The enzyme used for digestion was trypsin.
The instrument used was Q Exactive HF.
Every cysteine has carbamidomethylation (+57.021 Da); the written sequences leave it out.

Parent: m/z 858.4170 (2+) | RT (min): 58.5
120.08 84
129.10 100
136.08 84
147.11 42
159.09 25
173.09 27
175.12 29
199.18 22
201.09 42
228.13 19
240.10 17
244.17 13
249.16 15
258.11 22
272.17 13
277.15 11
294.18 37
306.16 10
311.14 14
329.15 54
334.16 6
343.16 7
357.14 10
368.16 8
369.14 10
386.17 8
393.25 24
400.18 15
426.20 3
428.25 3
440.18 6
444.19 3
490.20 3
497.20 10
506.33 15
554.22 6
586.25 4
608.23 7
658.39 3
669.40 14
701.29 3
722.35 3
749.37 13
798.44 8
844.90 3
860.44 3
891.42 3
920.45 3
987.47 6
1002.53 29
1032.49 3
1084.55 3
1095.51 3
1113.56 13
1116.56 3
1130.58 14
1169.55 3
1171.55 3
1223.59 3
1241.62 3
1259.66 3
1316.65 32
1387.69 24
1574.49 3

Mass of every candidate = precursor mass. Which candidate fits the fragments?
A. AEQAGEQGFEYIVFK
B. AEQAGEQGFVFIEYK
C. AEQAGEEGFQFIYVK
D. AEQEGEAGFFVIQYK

Answer: A (AEQAGEQGFEYIVFK). The b and y ions that match come to 14 for A, 10 for B, 9 for C and 4 for D.

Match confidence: 99%
Marked peaks: 129.10: y1-H2O | 136.08: Y immonium | 120.08: F immonium | 329.15: b3 | 201.09: b2 | 147.11: y1 | 294.18: y2 | 1316.65: y11 | 1002.53: y8 | 173.09: a2 | 1387.69: y12 | 393.25: y3 | 258.11: internal-EQ | 240.10: internal-EQ-H2O | 400.18: b4 | 506.33: y4 | 1130.58: y9 | 669.40: y5 | 311.14: b3-H2O | 1113.56: y9-NH3 | 749.37: y13-H2O^2 | 277.15: y2-NH3 | 497.20: internal-GFEY | 798.44: y6 | 386.17: internal-EQAG | 440.18: b5-NH3 | 586.25: b6 | 1241.62: y10-H2O